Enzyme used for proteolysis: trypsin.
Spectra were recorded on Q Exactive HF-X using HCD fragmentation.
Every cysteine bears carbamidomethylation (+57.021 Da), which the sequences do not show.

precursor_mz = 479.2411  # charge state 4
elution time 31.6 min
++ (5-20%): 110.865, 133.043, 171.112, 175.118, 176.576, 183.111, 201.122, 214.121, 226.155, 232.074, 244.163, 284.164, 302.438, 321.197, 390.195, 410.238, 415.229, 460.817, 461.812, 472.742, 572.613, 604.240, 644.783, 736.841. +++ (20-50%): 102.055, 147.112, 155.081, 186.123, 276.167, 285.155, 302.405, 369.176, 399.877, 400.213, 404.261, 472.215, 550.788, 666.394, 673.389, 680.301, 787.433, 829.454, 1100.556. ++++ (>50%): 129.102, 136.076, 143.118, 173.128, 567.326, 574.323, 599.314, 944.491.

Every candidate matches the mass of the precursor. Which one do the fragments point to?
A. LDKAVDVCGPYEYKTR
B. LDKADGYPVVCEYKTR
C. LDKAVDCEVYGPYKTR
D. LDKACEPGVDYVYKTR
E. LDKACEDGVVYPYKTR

Answer: D, LDKACEPGVDYVYKTR.

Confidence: very strong, 99%
Assigned peaks:
567.326	y4
136.076	Imm-Y
944.491	y7
599.314	y10²⁺
666.394	y5
829.454	y6
404.261	y3
400.213	y10³⁺ isotope
399.877	y10³⁺
550.788	y9²⁺
102.055	Imm-E
369.176	PGVD internal
1100.556	y9
276.167	y2
201.122	a2
175.118	y1
410.238	b4-H2O
415.229	y6²⁺
284.164	y4²⁺
472.742	y7²⁺
133.043	Imm-C(cam)